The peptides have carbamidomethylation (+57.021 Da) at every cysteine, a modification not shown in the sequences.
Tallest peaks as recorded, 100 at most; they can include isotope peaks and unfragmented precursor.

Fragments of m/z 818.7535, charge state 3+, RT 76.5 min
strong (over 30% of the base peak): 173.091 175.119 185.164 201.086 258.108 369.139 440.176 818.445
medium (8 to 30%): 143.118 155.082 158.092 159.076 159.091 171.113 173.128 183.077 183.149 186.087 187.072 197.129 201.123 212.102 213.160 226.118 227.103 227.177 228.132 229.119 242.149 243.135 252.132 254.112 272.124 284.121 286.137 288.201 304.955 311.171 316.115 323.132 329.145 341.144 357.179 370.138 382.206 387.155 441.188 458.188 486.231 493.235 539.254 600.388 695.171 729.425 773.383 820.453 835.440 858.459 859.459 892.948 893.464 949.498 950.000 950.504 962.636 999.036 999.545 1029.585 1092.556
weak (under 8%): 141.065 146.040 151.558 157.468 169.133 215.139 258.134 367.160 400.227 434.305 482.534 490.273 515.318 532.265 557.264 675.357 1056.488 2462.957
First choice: EAADAVLDEINERAVEEALQIR
Assignment confidence: 0.99
Also possible: none
PTMs: none; Calculated monoisotopic mass: 2453.2398 Da; Mass error: -0.5 ppm; Protein: Electron transfer flavoprotein subunit beta (etfB, P9WNG7); Protein positions: 30-51; Residues whose order the peaks leave open: E1-A2, E9-V15, A18-Q20
Explained peaks: {"369.14": "b(4)-H2O", "440.18": "b(5)-H2O", "173.09": "a(2)", "258.11": "internal AAD", "201.09": "b(2)", "175.12": "y(1)", "950.50": "y(16) 2+ 2nd isotope", "949.50": "y(16) 2+", "950.00": "y(16) 2+ isotope", "387.16": "b(4)", "458.19": "b(5)", "254.11": "b(3)-H2O", "999.55": "y(17) 2+ isotope", "539.25": "b(6)-H2O", "288.20": "y(2)", "183.08": "b(2)-H2O", "286.14": "internal DAV", "329.15": "internal AADA", "600.39": "y(5)", "835.44": "y(14) 2+", "357.18": "internal EIN", "272.12": "b(3)", "892.95": "y(15) 2+", "158.09": "y(1)-NH3", "999.04": "y(17) 2+", "729.43": "y(6)", "858.46": "y(7)", "859.46": "y(7) isotope", "557.26": "b(6)"}

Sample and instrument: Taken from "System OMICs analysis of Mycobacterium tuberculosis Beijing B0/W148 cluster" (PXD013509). Species sampled: Mycobacterium tuberculosis. Experimental condition: material: cells; medium: Middlebrook 7H9 with OADC; extract: whole-cell lysate, in-gel trypsin digest. For digestion, trypsin was used. Acquisition was done on Q Exactive.